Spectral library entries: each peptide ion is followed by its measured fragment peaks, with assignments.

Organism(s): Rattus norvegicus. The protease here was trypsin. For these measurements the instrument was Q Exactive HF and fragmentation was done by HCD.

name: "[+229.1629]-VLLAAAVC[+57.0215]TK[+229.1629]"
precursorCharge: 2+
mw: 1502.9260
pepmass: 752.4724
productMz: [101.072, 110.072, 120.081, 136.076, 169.135, 175.120, 183.151, 230.171, 248.182, 249.099, 266.127, 301.244, 329.239, 339.204, 376.276, 381.155, 398.763, 428.308, 433.299, 442.324, 451.223, 473.336, 477.324, 513.334, 515.340, 520.330, 555.407, 586.377, 587.867, 609.302, 626.447, 637.356, 651.373, 651.901, 652.388, 669.457, 697.485, 699.463, 709.404, 715.424, 725.495, 736.427, 746.752, 768.518, 799.494, 807.462, 825.570, 837.451, 867.591, 878.501, 909.603, 949.538, 952.479, 955.446, 1037.660, 1062.634, 1063.653, 1080.530, 1175.707, 1217.603, 1274.772, 1345.829, 1346.823, 1348.823]
int: [113, 618, 156, 106, 61, 67, 93, 953, 166, 82, 118, 338, 709, 134, 500, 82, 71, 112, 230, 547, 61, 91, 154, 115, 108, 425, 399, 450, 80, 107, 362, 342, 302, 61, 93, 106, 260, 999, 227, 155, 60, 254, 62, 244, 98, 256, 71, 297, 159, 322, 182, 409, 315, 81, 200, 236, 107, 175, 313, 92, 89, 135, 240, 213]
ion: [null, null, null, null, null, null, null, "intact tag", null, null, null, "a1", "b1", null, "y1", null, null, null, null, "b2", null, null, "y2", null, null, null, "b3", null, null, null, "b4", "y3", null, null, null, null, "b5", null, null, null, null, "y4", null, "b6", null, "y5", null, null, "b7", "y6", null, "y7", null, null, null, null, null, null, "y9", null, null, null, null, null]
Assignment confidence: firm